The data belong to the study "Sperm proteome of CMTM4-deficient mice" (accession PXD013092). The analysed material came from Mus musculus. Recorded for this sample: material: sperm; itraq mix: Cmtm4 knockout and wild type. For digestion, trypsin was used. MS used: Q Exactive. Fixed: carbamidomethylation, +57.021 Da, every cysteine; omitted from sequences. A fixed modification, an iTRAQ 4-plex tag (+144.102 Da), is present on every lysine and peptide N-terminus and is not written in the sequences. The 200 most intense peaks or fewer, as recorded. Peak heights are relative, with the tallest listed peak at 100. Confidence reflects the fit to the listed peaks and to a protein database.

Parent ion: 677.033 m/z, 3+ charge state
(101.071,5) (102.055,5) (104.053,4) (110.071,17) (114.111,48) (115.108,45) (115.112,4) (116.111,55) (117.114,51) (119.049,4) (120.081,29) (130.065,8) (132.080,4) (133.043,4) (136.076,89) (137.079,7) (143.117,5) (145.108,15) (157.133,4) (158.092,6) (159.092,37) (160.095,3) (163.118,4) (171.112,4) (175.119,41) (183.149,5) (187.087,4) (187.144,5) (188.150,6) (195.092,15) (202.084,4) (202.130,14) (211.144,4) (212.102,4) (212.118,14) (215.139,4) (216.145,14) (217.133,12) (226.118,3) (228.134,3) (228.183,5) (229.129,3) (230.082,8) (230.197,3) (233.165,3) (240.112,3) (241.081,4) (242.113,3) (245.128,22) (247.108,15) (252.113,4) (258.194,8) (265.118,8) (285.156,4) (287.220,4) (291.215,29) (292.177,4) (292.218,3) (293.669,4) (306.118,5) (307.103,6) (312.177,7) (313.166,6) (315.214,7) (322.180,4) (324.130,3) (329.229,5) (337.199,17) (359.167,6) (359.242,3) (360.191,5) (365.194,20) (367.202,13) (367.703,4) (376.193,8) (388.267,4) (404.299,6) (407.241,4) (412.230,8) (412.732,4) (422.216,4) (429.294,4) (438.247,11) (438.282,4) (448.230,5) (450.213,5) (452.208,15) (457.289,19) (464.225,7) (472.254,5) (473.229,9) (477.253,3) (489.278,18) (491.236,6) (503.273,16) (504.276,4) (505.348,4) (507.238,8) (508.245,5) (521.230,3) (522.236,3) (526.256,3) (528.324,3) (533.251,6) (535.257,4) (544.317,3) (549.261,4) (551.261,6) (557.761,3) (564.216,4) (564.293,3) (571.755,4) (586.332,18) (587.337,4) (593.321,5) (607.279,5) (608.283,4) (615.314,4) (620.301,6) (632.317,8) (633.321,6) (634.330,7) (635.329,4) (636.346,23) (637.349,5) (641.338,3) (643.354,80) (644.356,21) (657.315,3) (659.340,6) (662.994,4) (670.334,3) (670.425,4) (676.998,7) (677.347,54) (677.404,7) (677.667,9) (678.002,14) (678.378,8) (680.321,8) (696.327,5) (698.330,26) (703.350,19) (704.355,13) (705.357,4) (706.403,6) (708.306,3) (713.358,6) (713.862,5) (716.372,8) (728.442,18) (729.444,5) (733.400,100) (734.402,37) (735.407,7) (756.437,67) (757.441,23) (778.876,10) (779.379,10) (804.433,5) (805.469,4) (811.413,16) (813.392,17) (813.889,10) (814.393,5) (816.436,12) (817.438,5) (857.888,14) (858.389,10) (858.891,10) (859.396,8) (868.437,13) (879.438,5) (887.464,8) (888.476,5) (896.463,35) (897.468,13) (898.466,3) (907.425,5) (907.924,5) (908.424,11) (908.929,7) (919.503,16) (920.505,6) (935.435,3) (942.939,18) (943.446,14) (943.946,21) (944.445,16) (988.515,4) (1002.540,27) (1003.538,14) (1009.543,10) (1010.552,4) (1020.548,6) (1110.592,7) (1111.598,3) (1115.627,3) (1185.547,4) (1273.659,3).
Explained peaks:
y1	175.119
y3	376.193
y4	489.278
y5	636.346
y6	733.400
y6++	367.202
y7	896.463
y8	1009.543
y9	1110.592
y10	1273.659
b1	258.194
b2	329.229
b3	457.289
b4	586.332
b5	643.354
b6	756.437
b7	919.503
b8	1020.548
y1-NH3	158.092
y3-NH3	359.167
y4-NH3	472.254
y6-NH3	716.372
y7-NH3	879.438
b8-H2O	1002.540
b9-H2O	1115.627
a1	230.197
a3	429.294
a6	728.442
internal GI-CO	143.117
internal GI	171.112
internal TL-CO	187.144
internal NS	202.084
internal TL	215.139
internal PF-CO	217.133
internal IN	228.134
internal PF	245.128
internal YT-H2O	247.108
internal YT	265.118
imm Q	101.071
imm E	102.055
imm F	120.081
imm Y	136.076
cleaved tag	145.108
reporter ion	114.111
reporter ion	115.108
reporter ion	115.112
reporter ion	116.111
reporter ion	117.114
imm Y isotope	137.079
y6++ isotope	367.703
b4 isotope	587.337
y5 isotope	637.349
b5 isotope	644.356
a6 isotope	729.444
y6 isotope	734.402
y6 2nd isotope	735.407
b6 isotope	757.441
y7 isotope	897.468
y7 2nd isotope	898.466
b7 isotope	920.505
b8-H2O isotope	1003.538
y8 isotope	1010.552
y9 isotope	1111.598
Best hit: LAQEGIYTLYPFINSR [99%]
Mods: only the fixed ones
Intensity explained: 52%
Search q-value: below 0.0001
Measured neutral mass: 2028.077 Da
Order not fixed by the main ion series: N14-S15